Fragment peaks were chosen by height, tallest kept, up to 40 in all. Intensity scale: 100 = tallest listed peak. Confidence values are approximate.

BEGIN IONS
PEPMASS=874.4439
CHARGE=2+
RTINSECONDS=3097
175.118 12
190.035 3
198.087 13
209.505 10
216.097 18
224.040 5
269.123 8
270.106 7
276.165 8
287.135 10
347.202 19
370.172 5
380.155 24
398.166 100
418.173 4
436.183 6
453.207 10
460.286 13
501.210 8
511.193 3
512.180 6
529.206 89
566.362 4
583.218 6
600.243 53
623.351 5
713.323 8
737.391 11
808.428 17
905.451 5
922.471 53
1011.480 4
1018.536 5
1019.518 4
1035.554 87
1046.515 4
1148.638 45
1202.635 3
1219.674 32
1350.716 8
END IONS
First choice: (-17.03)-QASQMAILNANYIATR, 0.99
Formula: C75H122N22O24S
Error: +0.5 ppm
Intensity explained: 93%
Bond coverage: 13 of 15
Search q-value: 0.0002
Neutral mass: 1746.873 Da
Peak identities: 175.118 [y1], 198.087 [int(SQ-H2O)], 216.097 [int(SQ)], 269.123 [int(ASQ-H2O)], 270.106 [b3], 276.165 [y2], 287.135 [int(ASQ)], 347.202 [y3], 370.172 [a4], 380.155 [b4-H2O], 398.166 [b4], 418.173 [int(ASQM)], 460.286 [y4], 501.210 [a5], 511.193 [b5-H2O], 512.180 [b5-NH3], 529.206 [b5], 583.218 [b6-NH3], 600.243 [b6], 623.351 [y5], 713.323 [b7], 737.391 [y6], 808.428 [y7], 905.451 [y8-NH3], 922.471 [y8], 1011.480 [b10], 1018.536 [y9-NH3], 1035.554 [y9], 1148.638 [y10], 1219.674 [y11], 1350.716 [y12]

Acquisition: The protein sample was treated with trypsin for digestion. Measurements were performed with Q Exactive HF as the instrument.